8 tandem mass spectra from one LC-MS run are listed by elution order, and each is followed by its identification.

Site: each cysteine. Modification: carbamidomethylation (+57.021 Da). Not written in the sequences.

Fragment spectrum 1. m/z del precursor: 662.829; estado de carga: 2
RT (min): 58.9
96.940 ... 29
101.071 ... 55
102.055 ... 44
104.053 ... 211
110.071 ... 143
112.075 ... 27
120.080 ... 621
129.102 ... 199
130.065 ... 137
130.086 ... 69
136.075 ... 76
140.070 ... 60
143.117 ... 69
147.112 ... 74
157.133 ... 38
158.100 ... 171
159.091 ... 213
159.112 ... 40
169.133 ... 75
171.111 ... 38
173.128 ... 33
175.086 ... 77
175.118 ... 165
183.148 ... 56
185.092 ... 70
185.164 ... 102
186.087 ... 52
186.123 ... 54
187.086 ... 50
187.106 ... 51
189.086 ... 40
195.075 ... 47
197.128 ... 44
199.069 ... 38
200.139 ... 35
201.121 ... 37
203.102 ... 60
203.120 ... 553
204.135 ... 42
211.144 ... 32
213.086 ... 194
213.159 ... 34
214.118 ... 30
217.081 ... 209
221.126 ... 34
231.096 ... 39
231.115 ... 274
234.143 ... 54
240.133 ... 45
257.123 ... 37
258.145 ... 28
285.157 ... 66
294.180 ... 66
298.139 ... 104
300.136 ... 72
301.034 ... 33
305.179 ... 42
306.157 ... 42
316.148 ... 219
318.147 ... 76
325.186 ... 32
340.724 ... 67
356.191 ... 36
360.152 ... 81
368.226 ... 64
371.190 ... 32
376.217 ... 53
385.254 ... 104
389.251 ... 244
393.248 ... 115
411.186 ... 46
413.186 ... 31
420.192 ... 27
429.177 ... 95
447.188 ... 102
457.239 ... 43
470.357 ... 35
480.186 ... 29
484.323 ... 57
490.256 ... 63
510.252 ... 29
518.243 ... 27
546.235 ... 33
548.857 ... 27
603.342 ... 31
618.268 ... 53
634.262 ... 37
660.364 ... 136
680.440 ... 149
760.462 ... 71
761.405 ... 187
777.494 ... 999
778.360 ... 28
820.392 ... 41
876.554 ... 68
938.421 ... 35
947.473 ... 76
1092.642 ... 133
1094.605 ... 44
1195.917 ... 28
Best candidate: ETFWTGINAASK (99%)
Cleavages seen: 10 of 11 | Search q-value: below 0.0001 | From protein: LPS-assembly protein LptD (NITMOv2_1443, A0A0K2GA99)
What each peak is: y1 at 147.112; y2 at 234.143; y3 at 305.179; y4 at 376.217; y5 at 490.256; y6 at 603.342; y7 at 660.364; y8 at 761.405; y9 at 947.473; b2 at 231.096; y1-H2O at 129.102; y1-NH3 at 130.086; b2-H2O at 213.086; b3-H2O at 360.152; b4-H2O at 546.235; a1 at 102.055; a2 at 203.102; int NAA at 257.123; int GINA at 356.191; imm F at 120.080; imm W at 159.091
Apparently also in the isolation window: MVSEVPPVVPLR [z=2] - y1 at 175.118; b2 at 231.115; b3 at 318.147; y3 at 385.254; b4 at 447.188; y4 at 484.323; y6 at 680.440; y7 at 777.494

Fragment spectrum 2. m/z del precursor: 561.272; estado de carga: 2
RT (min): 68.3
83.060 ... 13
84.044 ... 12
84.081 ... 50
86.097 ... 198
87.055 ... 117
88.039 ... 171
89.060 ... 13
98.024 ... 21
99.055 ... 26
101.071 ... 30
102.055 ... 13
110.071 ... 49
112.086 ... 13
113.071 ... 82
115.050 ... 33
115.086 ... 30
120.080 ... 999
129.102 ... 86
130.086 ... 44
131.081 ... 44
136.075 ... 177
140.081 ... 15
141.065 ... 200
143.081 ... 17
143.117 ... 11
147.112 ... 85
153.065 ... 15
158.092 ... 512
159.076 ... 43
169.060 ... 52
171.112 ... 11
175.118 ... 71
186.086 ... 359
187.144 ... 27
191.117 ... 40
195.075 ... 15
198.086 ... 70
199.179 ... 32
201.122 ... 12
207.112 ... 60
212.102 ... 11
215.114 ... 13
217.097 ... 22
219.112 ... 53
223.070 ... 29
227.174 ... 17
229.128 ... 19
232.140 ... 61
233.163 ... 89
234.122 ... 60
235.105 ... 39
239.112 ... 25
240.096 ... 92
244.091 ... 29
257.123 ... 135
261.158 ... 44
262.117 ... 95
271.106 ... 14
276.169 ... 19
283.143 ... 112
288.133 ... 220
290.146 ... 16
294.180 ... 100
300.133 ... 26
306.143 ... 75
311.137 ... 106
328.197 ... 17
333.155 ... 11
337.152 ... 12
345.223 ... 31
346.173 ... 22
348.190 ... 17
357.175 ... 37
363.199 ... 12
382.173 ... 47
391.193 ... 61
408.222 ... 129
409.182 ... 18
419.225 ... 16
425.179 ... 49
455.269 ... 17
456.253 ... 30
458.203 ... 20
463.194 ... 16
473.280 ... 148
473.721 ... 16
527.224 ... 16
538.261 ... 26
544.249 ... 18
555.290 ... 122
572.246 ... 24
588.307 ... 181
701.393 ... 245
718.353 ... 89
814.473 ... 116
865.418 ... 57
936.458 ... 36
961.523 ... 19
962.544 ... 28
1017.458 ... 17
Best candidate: NAAFYFNFK (99%)
Cleavages seen: 7 of 8 | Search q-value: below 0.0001 | From protein: Serine-glyoxylate transaminase (sgaA, A0A0K2GGS4)
What each peak is: y1 at 147.112; y2 at 294.180; y3 at 408.222; y4 at 555.290; y5 at 718.353; y6 at 865.418; y7 at 936.458; b2 at 186.086; b3 at 257.123; y1-H2O at 129.102; y1-NH3 at 130.086; y2-H2O at 276.169; y3-NH3 at 391.193; y4-NH3 at 538.261; b2-NH3 at 169.060; b3-H2O at 239.112; b3-NH3 at 240.096; a1 at 87.055; a2 at 158.092; a3 at 229.128; int AA-CO at 115.086; int AA at 143.081; int AF-CO at 191.117; int AF at 219.112; int FN-CO at 234.122; int FN at 262.117; int FY-CO at 283.143; int AAF at 290.146; int FY at 311.137; int AFY at 382.173; int FNF at 409.182; int YFN at 425.179; int FYF at 458.203; int FYFN at 572.246; imm K-NH3 at 84.081; imm F at 120.080; imm Y at 136.075
Apparently also in the isolation window: ASFLLDQLGR [z=2] - b2 at 159.076; y1 at 175.118; y2 at 232.140; b3 at 306.143; y3 at 345.223; b4 at 419.225; y4 at 473.280; y5 at 588.307; y6 at 701.393; y7 at 814.473

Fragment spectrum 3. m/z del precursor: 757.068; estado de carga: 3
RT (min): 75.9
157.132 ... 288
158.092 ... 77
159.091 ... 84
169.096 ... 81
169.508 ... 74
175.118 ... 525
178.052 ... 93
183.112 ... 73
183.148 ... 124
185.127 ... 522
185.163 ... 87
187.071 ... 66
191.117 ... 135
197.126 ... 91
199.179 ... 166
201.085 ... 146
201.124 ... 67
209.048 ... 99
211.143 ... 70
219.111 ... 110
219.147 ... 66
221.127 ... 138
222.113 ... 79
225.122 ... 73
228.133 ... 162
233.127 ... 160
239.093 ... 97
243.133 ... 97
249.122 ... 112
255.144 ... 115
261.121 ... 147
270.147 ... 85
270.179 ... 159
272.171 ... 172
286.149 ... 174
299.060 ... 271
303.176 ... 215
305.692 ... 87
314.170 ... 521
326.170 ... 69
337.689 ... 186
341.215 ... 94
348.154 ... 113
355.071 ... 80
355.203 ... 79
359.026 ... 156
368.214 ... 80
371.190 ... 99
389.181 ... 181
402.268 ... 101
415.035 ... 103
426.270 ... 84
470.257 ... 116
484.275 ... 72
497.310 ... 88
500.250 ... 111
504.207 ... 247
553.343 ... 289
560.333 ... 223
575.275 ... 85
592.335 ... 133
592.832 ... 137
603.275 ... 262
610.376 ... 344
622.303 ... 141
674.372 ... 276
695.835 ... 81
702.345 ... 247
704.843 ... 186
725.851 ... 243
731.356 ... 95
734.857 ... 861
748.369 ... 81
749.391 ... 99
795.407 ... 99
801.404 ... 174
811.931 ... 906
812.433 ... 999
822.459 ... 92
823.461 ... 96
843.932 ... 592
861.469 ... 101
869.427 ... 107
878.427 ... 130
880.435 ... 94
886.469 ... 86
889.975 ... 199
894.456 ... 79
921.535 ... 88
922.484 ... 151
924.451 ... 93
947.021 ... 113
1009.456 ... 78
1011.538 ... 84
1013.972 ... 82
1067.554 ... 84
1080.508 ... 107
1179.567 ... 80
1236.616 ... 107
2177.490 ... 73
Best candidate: LAELGVPYQDVVVPDVRPM[+15.9949]R (90%)
Cleavages seen: 8 of 19 | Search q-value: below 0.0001 | From protein: Putative Glutaredoxin (NITMOv2_4078, A0A0K2GIN2)
What each peak is: y1 at 175.118; y5 at 674.372; y5^2+ at 337.689; y10^2+ at 592.335; y13^2+ at 795.407; y14^2+ at 843.932; b2 at 185.127; b3 at 314.170; b5 at 484.275; y1-NH3 at 158.092; y5-CH4SO at 610.376; y5-CH4SO^2+ at 305.692; y7-CH4SO at 822.459; y7-NH3 at 869.427; y9-NH3 at 1067.554; y10-CH4SO^2+ at 560.333; y14-CH4SO^2+ at 811.931; a2 at 157.132; int LGV at 270.179; int AELG at 371.190; int PYQ at 389.181; int PYQD at 504.207; int PYQDV at 603.275; int PYQDVV at 702.345; y10^2+ iso1 at 592.832; y14-CH4SO^2+ iso1 at 812.433; y7-CH4SO iso1 at 823.461

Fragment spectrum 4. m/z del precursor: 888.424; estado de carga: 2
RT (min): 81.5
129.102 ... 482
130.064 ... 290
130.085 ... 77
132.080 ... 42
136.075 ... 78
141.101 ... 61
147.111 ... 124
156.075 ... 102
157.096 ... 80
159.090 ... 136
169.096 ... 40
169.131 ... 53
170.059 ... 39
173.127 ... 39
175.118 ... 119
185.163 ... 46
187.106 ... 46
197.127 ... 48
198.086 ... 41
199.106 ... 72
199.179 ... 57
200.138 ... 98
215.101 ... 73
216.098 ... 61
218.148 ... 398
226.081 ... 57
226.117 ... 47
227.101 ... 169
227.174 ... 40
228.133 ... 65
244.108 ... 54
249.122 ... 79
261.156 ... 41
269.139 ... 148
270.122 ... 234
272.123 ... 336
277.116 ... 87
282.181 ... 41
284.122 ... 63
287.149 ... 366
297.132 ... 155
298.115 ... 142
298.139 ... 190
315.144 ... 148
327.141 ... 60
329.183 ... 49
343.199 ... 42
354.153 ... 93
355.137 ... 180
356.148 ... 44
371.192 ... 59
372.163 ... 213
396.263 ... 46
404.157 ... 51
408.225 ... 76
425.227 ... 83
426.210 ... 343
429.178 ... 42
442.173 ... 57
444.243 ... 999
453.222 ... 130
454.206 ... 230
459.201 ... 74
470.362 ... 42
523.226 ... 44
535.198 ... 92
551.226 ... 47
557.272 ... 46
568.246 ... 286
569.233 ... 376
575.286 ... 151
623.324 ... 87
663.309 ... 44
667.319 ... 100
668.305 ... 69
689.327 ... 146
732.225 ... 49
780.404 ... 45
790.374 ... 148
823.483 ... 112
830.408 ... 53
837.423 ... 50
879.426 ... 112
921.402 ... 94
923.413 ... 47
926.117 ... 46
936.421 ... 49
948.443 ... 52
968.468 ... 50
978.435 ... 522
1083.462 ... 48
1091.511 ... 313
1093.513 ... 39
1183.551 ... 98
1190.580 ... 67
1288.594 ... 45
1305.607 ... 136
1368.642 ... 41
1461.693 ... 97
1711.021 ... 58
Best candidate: QWGVDVIGMTNMPEAK (99%)
Cleavages seen: 13 of 15 | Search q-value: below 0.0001 | From protein: S-methyl-5'-thioadenosine phosphorylase (mtnP, A0A0K2GHH8)
What each peak is: y1 at 147.111; y2 at 218.148; y4 at 444.243; y5 at 575.286; y6 at 689.327; y7 at 790.374; y8 at 921.402; y9 at 978.435; y10 at 1091.511; y11 at 1190.580; y12 at 1305.607; y14 at 1461.693; b2 at 315.144; b3 at 372.163; y1-H2O at 129.102; y1-NH3 at 130.085; y2-H2O at 200.138; y3-H2O at 329.183; y5-H2O at 557.272; y12-NH3 at 1288.594; b2-H2O at 297.132; b2-NH3 at 298.115; b3-H2O at 354.153; b3-NH3 at 355.137; b4-H2O at 453.222; b4-NH3 at 454.206; b5-H2O at 568.246; b5-NH3 at 569.233; b6-H2O at 667.319; b6-NH3 at 668.305; b7-H2O at 780.404; b8-H2O at 837.423; b9-H2O at 968.468; b11-H2O at 1183.551; a2 at 287.149; p-H2O^2+ at 879.426; int GV at 157.096; int VD-CO at 187.106; int TN-H2O at 198.086; int PE-CO at 199.106; int VD at 215.101; int TN at 216.098; int PE at 227.101; int WG at 244.108; int GVD at 272.123; int PEA at 298.139; int GVDV at 371.192; int GMTN at 404.157; int MPEA at 429.178; imm W at 159.090

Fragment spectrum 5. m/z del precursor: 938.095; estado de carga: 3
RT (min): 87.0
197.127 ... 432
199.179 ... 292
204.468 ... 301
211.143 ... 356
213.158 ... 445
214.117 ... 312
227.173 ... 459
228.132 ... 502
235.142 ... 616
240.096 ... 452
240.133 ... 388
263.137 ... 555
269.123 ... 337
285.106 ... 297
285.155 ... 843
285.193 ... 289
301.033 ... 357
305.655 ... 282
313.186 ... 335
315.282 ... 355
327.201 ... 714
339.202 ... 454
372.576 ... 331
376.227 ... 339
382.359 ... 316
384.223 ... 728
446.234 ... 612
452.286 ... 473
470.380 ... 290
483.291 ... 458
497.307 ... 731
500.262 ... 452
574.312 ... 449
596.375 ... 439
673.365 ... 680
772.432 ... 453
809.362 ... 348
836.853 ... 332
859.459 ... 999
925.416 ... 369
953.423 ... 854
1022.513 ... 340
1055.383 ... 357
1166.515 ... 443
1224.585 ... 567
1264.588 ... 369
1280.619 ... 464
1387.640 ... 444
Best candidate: YVIAMGSCATSGNIYDSYSVVQGVDR (90%)
Cleavages seen: 10 of 25 | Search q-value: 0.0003 | From protein: NADH-quinone oxidoreductase subunit B (nuoB, A0A0K2G6K9)
What each peak is: y4 at 446.234; y6 at 673.365; y7 at 772.432; y8 at 859.459; y9 at 1022.513; y11 at 1224.585; y12 at 1387.640; b2 at 263.137; b3 at 376.227; b9 at 953.423; a2 at 235.142; int GNI at 285.155; int VVQ at 327.201; int VVQG at 384.223

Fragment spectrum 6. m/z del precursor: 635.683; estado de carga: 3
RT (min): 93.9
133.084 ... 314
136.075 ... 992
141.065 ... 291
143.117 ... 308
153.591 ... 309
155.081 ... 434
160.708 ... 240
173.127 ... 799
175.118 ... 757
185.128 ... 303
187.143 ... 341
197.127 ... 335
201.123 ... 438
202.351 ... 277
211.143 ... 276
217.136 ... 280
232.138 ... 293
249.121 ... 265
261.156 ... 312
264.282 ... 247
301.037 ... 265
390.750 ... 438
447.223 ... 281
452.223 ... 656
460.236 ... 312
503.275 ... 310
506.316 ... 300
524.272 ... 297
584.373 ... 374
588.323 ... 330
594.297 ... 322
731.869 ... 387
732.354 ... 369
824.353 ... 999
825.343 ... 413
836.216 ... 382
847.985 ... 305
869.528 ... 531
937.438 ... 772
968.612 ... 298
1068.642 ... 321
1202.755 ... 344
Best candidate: KAAVTLLTAVLDDAAGYGR (90%)
Cleavages seen: 7 of 18 | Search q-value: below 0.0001 | From protein: Bifunctional protein GlmU (glmU, A0A0K2GFU2)
What each peak is: y1 at 175.118; y2 at 232.138; y4 at 452.223; y6 at 594.297; y8 at 824.353; y9 at 937.438; b6 at 584.373; b10 at 968.612; b8-H2O^2+ at 390.750; imm Y at 136.075

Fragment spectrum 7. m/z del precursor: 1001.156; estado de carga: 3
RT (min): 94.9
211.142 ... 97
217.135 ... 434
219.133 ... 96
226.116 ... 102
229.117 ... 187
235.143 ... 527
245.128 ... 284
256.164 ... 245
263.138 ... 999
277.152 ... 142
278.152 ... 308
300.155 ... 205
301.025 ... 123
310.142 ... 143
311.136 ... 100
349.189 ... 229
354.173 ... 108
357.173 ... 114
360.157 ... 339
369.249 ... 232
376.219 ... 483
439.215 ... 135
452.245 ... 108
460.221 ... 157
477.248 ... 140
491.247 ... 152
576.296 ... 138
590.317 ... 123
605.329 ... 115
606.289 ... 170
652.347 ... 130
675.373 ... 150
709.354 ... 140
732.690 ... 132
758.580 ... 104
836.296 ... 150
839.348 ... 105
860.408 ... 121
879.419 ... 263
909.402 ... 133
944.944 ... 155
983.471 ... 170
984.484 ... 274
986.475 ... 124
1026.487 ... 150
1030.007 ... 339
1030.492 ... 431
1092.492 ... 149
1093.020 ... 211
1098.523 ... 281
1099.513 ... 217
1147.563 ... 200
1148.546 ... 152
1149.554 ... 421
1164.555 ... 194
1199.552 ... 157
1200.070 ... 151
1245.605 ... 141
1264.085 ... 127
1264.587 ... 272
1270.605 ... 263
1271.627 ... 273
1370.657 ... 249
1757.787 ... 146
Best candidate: VYLVEAMHGIMPNEDRDAAAIVEQAMK (99%)
Cleavages seen: 14 of 26 | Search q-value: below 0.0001 | From protein: Putative Mercuric reductase (NITMOv2_1011, A0A0K2G917)
What each peak is: y2 at 278.152; y3 at 349.189; y4 at 477.248; y5 at 606.289; y13^2+ at 709.354; y16^2+ at 879.419; y17^2+ at 944.944; y19^2+ at 1030.007; y20^2+ at 1098.523; y22^2+ at 1199.552; y23^2+ at 1264.085; b2 at 263.138; b3 at 376.219; b6 at 675.373; y4-NH3 at 460.221; b2-H2O at 245.128; a2 at 235.143; int AAI at 256.164; int VEA at 300.155; int VEQ at 357.173; y23^2+ iso1 at 1264.587

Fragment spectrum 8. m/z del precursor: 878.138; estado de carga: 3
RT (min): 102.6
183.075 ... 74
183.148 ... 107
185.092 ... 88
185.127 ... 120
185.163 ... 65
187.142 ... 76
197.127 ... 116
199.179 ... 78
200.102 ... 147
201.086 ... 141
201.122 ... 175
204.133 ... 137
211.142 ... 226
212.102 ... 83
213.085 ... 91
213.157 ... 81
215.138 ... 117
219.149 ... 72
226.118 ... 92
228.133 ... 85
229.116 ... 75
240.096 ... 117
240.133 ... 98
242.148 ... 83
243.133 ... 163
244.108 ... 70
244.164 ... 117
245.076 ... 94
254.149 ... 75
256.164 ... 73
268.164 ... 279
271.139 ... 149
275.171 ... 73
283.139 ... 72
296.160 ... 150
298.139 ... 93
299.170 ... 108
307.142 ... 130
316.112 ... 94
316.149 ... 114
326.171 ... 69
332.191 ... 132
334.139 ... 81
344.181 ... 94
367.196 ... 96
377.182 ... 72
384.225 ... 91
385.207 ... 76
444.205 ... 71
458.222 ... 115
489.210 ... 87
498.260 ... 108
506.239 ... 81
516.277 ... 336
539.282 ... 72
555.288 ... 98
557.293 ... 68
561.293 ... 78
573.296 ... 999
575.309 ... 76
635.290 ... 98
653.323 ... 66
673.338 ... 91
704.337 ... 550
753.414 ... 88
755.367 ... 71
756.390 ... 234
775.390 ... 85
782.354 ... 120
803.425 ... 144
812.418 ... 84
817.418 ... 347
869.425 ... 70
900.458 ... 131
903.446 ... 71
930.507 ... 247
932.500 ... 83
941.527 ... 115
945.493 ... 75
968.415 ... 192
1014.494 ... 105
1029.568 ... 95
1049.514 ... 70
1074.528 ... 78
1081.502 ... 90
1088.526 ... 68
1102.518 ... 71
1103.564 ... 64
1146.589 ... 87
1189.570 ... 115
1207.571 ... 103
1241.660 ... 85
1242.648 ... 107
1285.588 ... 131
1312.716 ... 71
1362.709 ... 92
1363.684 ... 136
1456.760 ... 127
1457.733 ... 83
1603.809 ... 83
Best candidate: AALSDVTLEIEKGEFVLLMGPSGAGK (90%)
Cleavages seen: 15 of 25 | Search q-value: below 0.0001 | From protein: Cell division ATP-binding protein FtsE (ftsE, A0A0K2GG77)
What each peak is: y2 at 204.133; y3 at 275.171; y4 at 332.191; y6 at 516.277; y7 at 573.296; y8 at 704.337; y9 at 817.418; y10 at 930.507; y11 at 1029.568; y14 at 1362.709; b3 at 256.164; b5 at 458.222; b6 at 557.293; b9 at 900.458; b14 at 1456.760; b15 at 1603.809; y6-H2O at 498.260; y7-H2O at 555.288; y14-NH3^2+ at 673.338; b6-H2O at 539.282; b8-H2O at 753.414; int LSD-H2O at 298.139; int LSD at 316.149; int TLE-H2O at 326.171; int GEF at 334.139; int TLE at 344.181; int EKGE at 444.205

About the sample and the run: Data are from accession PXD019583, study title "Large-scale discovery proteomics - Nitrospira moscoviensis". Sample from Nitrospira moscoviensis. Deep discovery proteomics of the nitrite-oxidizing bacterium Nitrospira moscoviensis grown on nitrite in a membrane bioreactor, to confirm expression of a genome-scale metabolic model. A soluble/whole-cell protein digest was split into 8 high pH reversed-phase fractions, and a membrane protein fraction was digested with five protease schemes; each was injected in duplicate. Experimental condition: run type: fraction series; strain: M-1; genome: NZ_CP011801.1; material: cells; medium: NOB mineral salts medium with nitrite; setting: membrane bioreactor, steady state; extract: soluble protein fraction, high pH reversed-phase fractionated; fraction: high pH fraction 6. The sample was digested using trypsin. Instrument used: Q Exactive.